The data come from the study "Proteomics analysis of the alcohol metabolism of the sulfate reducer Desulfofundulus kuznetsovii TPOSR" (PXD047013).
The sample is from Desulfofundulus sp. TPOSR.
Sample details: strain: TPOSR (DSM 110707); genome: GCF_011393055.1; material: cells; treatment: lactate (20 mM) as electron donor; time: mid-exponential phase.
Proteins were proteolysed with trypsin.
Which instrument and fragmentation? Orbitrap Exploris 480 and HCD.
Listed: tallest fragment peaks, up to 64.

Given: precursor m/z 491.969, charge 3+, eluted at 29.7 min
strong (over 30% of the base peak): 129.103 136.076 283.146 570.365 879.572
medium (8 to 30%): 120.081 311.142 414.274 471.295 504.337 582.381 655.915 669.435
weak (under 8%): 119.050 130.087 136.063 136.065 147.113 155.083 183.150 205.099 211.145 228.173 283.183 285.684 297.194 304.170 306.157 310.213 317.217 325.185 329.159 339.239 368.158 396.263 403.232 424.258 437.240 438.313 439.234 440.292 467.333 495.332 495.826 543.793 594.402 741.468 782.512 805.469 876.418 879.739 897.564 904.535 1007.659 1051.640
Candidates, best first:
1) YFGVKPLVVGPGIK (secure, 99%)
Mods: none
Matched intensity: 90%
Measured neutral mass: 1472.885 Da
Order taken from the database: G12-I13
Ions assigned:
136.076 immonium Y
129.103 y1-H2O
879.572 y9
283.146 a2
570.365 y6
471.295 y5
120.081 immonium F
655.915 y13²⁺
504.337 y10²⁺
414.274 y4
669.435 y7
582.381 y12²⁺
311.142 b2
805.469 b7
904.535 b8
438.313 int VKPL
183.150 int PL-CO
147.113 y1
440.292 y9²⁺
310.213 int PLV
782.512 y8
368.158 b3
396.263 y4-H2O
1007.659 y10
495.826 y10-NH3²⁺
339.239 int KPL
130.087 y1-NH3
211.145 int PL
285.684 y6²⁺
403.232 b7²⁺
205.099 int FG
317.217 y3
155.083 int GP
228.173 int VK